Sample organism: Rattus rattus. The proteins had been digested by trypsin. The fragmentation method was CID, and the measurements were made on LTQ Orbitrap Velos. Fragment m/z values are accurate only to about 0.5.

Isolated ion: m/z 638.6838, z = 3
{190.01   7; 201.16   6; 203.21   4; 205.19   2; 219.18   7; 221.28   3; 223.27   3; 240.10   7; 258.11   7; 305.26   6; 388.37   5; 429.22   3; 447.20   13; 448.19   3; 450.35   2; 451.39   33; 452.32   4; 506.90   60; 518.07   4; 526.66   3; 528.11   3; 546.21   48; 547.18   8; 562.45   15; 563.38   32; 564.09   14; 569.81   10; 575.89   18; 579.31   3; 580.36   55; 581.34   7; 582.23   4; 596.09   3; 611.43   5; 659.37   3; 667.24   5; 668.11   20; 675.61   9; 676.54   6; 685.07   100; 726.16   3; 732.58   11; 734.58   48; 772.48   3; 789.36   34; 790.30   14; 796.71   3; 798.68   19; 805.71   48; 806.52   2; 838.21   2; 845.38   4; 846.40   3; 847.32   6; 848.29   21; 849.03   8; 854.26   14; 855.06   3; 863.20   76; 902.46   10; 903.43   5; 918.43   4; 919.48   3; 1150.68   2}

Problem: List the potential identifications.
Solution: [Acetyl]-M[Oxidation]EQVNELK[iTRAQ8plex]EK[iTRAQ8plex] (99%)

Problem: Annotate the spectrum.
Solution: 451.39 is y1, 580.36 is y2, 506.90 is y3²⁺, 685.07 is y6²⁺, 734.58 is y7²⁺, 798.68 is y8²⁺, 863.20 is y9²⁺, 575.89 is y9³⁺, 190.01 is b1, 447.20 is b3, 546.21 is b4, 789.36 is b6, 902.46 is b7, 668.11 is b8²⁺, 732.58 is b9²⁺, 562.45 is y2-H2O, 854.26 is y9-H2O²⁺, 569.81 is y9-H2O³⁺, 429.22 is b3-H2O, 563.38 is y4²⁺ or y2-NH3, 448.19 is b3+i, 452.32 is y1+i, 547.18 is b4+i, 581.34 is y2+i, 790.30 is b6+i, 903.43 is b7+i

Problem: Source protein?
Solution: Stress-induced-phosphoprotein 1 (Stip1, O35814, Rattus norvegicus), residues 1 to 10.

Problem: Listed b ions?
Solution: b1, b3, b4, b6, b7, b8 and b9.

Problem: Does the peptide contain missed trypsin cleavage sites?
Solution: The missed-cleavage count is 1, with no cut after K8.